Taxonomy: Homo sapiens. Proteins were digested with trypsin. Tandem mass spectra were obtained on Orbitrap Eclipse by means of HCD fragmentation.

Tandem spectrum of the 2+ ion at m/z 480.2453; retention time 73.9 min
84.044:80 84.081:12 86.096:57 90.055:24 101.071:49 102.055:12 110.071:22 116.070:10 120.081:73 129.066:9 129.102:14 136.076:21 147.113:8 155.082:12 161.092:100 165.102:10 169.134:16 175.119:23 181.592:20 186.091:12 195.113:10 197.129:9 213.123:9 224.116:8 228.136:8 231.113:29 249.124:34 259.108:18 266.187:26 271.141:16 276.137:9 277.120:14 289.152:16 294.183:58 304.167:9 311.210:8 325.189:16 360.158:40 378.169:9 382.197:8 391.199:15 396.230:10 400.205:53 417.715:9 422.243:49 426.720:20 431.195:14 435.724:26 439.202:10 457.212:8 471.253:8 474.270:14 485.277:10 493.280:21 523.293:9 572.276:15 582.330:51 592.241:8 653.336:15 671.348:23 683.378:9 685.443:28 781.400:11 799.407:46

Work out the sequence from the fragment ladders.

Taking the precursor at m/z 480.2453 with its charge of 2+, we get a neutral mass of 958.476 Da.

y series, C-terminal end first, starting from the mass of water plus a proton (19.018):
y1 90.055: +71.037 = A
y2 161.092: +71.037 = A
y3 289.152: +128.060 = Q
y5 485.277: +196.125 = possibly P + V (order not shown)
y6 582.330: +97.053 = P
y7 683.378: +101.048 = T
Last y -> MH+ (whole peptide): 276.11 = possibly E + F (order not shown)

b series (read from the N-terminus; start 1.007, a proton):
b2 277.120: +276.113 = possibly E + F (order not shown)
b3 378.169: +101.049 = T
b5 572.276: +194.107 = possibly P + P
b6 671.348: +99.072 = V
b7 799.407: +128.059 = Q
From the end of the b ladder to the whole peptide (MH+, less water): 142.07 = possibly A + A

The complement of y 485.277 lies 97.06 from b 572.276: P

The steps fix <276.113>TPPVQAA, where a mass stands for residues that they leave open.

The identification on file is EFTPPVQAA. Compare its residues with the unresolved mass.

The gap of 276.113 is EF, calculated 276.111.
Total: 958.476 Da calculated, 958.476 Da from the precursor.

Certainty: firm, 99%
Assignments: 90.055 y1 | 161.092 y2 | 289.152 y3 | 485.277 y5 | 582.330 y6 | 683.378 y7 | 277.120 b2 | 378.169 b3 | 572.276 b5 | 671.348 b6 | 799.407 b7 | 271.141 y3-H2O | 259.108 b2-H2O | 360.158 b3-H2O | 457.212 b4-H2O | 653.336 b6-H2O | 781.400 b7-H2O | 102.055 a1 | 249.124 a2 | 294.183 int(PPV) | 325.189 int(PVQ) | 396.230 int(PVQA) | 422.243 int(PPVQ) | 493.280 int(PPVQA) | 84.044 immonium E-H2O | 101.071 immonium Q | 120.081 immonium F